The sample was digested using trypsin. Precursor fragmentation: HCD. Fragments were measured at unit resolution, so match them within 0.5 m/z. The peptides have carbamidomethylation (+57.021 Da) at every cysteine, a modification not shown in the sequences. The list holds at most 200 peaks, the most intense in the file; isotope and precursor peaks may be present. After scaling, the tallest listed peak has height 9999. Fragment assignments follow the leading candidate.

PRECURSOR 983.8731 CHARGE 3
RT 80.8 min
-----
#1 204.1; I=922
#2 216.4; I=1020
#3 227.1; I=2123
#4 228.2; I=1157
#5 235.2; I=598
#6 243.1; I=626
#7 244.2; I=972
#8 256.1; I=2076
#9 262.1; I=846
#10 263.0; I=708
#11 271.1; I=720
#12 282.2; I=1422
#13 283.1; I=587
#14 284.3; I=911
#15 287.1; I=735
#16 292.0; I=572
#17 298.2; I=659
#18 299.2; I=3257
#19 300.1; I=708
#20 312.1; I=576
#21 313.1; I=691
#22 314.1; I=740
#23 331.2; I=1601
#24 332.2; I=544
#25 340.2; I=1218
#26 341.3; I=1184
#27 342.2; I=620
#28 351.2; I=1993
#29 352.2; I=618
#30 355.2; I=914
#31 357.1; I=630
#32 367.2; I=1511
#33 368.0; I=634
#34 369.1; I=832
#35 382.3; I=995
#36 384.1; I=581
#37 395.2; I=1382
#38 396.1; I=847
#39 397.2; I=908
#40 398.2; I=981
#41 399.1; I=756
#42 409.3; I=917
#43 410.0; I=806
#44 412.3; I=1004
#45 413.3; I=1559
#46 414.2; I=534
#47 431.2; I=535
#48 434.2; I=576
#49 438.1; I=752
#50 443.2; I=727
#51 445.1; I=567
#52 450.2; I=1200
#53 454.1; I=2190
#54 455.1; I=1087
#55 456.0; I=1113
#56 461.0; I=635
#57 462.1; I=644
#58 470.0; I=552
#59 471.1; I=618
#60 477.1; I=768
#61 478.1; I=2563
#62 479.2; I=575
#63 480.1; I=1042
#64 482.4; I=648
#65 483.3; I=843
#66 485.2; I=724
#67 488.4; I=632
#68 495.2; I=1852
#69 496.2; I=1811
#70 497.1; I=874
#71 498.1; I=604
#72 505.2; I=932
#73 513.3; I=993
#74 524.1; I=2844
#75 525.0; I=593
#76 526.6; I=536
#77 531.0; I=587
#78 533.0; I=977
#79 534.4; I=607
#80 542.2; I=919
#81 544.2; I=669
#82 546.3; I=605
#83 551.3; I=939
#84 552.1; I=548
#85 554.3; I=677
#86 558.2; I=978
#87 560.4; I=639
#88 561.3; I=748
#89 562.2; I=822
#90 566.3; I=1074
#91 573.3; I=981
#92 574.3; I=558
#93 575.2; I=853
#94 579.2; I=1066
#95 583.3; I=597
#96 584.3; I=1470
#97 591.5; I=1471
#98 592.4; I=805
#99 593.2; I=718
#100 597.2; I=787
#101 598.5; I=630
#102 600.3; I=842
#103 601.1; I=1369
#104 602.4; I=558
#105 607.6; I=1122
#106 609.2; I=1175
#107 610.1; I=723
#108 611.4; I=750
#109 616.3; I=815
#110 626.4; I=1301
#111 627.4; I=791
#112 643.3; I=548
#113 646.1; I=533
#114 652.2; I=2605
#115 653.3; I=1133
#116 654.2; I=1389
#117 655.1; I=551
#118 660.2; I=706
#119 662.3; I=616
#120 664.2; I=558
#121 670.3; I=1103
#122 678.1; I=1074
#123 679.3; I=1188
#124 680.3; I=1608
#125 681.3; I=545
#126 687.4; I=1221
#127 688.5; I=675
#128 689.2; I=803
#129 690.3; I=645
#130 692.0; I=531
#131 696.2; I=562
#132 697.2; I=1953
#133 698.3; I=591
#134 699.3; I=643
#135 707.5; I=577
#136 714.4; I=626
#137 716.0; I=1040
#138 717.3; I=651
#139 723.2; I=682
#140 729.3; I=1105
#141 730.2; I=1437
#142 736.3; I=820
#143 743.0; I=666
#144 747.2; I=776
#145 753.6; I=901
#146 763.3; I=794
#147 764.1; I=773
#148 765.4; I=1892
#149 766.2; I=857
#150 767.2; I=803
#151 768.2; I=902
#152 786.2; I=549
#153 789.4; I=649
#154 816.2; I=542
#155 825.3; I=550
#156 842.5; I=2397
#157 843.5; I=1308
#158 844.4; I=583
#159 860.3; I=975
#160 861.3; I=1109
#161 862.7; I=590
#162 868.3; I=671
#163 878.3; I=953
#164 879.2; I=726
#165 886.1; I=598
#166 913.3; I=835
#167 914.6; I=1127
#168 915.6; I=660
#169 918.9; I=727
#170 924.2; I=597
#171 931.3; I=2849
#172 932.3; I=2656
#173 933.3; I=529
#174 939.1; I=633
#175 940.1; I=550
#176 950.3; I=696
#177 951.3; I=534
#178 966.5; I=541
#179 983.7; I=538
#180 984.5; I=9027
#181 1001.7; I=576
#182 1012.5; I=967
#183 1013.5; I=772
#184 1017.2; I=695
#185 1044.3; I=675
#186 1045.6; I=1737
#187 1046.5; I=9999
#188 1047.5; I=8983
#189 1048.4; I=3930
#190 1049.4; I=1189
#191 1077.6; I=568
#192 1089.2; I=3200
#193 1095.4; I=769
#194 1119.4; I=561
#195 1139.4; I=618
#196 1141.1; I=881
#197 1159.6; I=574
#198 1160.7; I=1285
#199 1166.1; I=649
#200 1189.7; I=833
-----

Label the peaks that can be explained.
204.1 = y2 +GK; 351.2 = y3 +F; 450.2 = y4 +V; 551.3 = y5 +T; 652.2 = y6 +T; 765.4 = y7 +L; 878.3 = y8 +L; 1046.5 = y10 +PA; 1159.6 = y11 +I; 1045.6 = y19++; 299.2 = b3 +QAV; 412.3 = b4 +I; 513.3 = b5 +T; 626.4 = b6 +I; 697.2 = b7 +A; 860.3 = b8 +Y; 495.2 = b5-H2O; 352.2 = y3 13C; 653.3 = y6 13C; 698.3 = b7 13C; 766.2 = y7 13C

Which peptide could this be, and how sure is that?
{"QAVITIAYPEINFSQDIPALLTTVFGK": "99%"}

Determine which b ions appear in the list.
b3, b4, b5, b6, b7 and b8.

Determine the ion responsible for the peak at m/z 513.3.
The m/z 513.3 peak is b5, meaning the first 5 residues (QAVIT), charge 1+.